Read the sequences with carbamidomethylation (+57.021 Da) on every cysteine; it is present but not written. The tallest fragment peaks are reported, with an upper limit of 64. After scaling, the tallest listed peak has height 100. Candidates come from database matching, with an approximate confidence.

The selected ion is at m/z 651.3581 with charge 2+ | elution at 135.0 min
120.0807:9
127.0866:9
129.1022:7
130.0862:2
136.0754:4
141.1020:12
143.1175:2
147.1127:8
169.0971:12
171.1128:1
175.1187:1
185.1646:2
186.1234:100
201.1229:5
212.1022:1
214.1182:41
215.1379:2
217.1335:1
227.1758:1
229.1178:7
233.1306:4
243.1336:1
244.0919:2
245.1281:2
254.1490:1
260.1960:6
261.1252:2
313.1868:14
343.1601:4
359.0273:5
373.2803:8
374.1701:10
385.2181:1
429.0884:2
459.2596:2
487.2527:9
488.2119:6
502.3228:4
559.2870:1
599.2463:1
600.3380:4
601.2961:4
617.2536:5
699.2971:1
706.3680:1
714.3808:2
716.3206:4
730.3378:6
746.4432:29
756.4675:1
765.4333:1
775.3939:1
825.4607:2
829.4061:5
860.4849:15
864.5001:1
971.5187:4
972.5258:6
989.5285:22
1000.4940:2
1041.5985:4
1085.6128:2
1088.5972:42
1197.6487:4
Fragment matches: y1 147.1127, y2 260.1960, y3 373.2803, y4 502.3228, y6 746.4432, y7 860.4849, y8 989.5285, y9 1088.5972, b2 214.1182, b3 313.1868, y1-H2O 129.1022, y1-NH3 130.0862, y8-H2O 971.5187, a2 186.1234, VE-CO internal 201.1229, NP internal 212.1022, EL-CO internal 215.1379, PF-CO internal 217.1335, LI internal 227.1758, VE internal 229.1178, EL internal 243.1336, EN internal 244.0919, PF internal 245.1281, VEN internal 343.1601, PFE internal 374.1701, PFEL internal 487.2527, ENPF internal 488.2119, PFELI internal 600.3380, imm F 120.0807
Leading candidate: NVVENPFELIK
Certainty: 0.99
Alternatives: n/a
Modifications: none
Molecular formula: C60H96N14O18
Calculated mass: 1300.7027 Da
Precursor mass error: -0.8 ppm
Cleavages seen: 8 of 10
Measured neutral mass: 1300.702 Da
Order taken from the database: N1-V2, P6-F7

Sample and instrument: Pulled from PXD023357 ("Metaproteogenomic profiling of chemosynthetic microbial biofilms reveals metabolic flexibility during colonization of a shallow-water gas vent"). Conditions of this sample: organism: microbial mat metagenome (Epsilon- and Gammaproteobacteria); material: filamentous microbial biofilm; setting: shallow-water marine gas vent, about 3 m depth; extract: total protein, Laemmli buffer and urea, in-gel trypsin digest; method: label-free nanoLC-MS/MS, C18, Q Exactive HF, data-dependent acquisition. Proteins were proteolysed with trypsin.